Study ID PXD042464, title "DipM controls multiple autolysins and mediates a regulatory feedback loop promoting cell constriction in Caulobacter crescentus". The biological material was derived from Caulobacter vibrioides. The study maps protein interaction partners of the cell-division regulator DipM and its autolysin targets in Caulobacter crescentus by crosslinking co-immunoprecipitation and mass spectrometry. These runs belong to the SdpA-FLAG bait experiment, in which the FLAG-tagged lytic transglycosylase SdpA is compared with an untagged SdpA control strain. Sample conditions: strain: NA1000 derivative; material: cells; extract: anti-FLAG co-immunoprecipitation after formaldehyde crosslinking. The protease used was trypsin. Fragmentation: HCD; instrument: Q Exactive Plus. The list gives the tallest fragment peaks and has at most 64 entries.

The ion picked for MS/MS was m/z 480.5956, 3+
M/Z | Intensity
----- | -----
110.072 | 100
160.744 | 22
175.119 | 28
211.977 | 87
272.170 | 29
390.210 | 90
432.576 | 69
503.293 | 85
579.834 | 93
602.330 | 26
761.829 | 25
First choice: SGHKREEILGSAR, 90%
Chemical formula: C59H102N22O20 | Monoisotopic mass: 1438.7641 Da | Backbone bonds with an ion: 5 of 12 | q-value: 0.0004 | Protein: TetR-family transcriptional regulator (CCNA_00967, A0A0H3C628) | Organism: Caulobacter vibrioides
Assigned peaks:
- 175.119: y1
- 390.210: y4
- 503.293: y5
- 579.834: y10^2
- 432.576: y11^3
- 110.072: Imm-H